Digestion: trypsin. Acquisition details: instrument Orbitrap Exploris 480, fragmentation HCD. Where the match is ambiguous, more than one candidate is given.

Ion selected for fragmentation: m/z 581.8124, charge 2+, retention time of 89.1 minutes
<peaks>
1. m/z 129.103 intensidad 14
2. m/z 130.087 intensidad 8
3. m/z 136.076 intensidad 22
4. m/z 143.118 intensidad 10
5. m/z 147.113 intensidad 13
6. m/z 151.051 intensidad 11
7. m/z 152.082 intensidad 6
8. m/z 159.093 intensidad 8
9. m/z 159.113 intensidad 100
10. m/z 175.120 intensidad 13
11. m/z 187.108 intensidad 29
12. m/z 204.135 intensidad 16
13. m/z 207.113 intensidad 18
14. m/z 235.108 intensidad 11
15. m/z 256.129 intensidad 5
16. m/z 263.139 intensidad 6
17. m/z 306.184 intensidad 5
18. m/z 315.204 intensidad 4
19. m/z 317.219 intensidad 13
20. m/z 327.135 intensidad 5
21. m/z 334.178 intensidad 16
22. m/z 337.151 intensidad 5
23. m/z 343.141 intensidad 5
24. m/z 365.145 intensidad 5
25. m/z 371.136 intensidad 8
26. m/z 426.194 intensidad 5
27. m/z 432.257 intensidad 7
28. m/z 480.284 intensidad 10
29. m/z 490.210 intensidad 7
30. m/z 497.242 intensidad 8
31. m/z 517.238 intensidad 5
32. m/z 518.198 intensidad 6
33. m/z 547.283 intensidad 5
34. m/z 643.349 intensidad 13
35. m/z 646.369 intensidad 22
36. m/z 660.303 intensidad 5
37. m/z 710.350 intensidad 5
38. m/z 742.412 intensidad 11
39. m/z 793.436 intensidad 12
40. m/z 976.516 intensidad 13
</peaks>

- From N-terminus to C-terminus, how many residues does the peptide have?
  The peptide has 10 residues.

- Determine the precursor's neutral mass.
  The neutral mass is 1161.610 Da, from (m/z − 1.00728) × 2.

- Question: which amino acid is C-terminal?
  Lysine, written K.

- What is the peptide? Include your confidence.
  SVSFVYYIGK
Confidence: 99%

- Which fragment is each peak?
  159.113 = a2, 187.108 = b2, 136.076 = imm Y, 207.113 = int SF-CO, 204.135 = y2, 334.178 = int VSF, 129.103 = y1-H2O, 643.349 = y5, 976.516 = y8, 317.219 = y3, 147.113 = y1, 742.412 = y6, 235.108 = int SF, 480.284 = y4, 497.242 = int SFVY, 130.087 = y1-NH3, 263.139 = int VY, 256.129 = b3-H2O, 327.135 = int YY

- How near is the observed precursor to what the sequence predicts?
  The error is +2.8 ppm, given a calculated m/z of 581.8108.